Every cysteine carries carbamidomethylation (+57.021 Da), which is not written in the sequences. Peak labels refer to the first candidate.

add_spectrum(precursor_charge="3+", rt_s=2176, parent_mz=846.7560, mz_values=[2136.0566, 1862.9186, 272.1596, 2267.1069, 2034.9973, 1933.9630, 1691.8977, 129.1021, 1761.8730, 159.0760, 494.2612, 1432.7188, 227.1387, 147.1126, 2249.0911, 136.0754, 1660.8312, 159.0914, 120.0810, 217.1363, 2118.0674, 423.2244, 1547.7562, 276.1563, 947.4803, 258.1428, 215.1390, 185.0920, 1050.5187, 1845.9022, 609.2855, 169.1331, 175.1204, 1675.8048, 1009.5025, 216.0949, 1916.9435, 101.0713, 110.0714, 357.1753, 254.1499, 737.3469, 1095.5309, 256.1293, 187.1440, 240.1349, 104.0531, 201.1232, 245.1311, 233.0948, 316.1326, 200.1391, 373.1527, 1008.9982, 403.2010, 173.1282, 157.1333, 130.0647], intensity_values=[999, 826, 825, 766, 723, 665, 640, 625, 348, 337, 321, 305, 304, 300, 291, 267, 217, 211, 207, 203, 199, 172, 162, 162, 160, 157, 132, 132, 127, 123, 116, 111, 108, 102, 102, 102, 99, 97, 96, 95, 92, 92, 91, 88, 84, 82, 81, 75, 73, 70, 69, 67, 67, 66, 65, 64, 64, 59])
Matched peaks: no assignments
Interpretation: none found
Observed mass: 2537.246 Da

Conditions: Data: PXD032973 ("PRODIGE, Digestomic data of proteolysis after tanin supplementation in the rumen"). The sample is from Medicago x varia. enzyme=trypsin.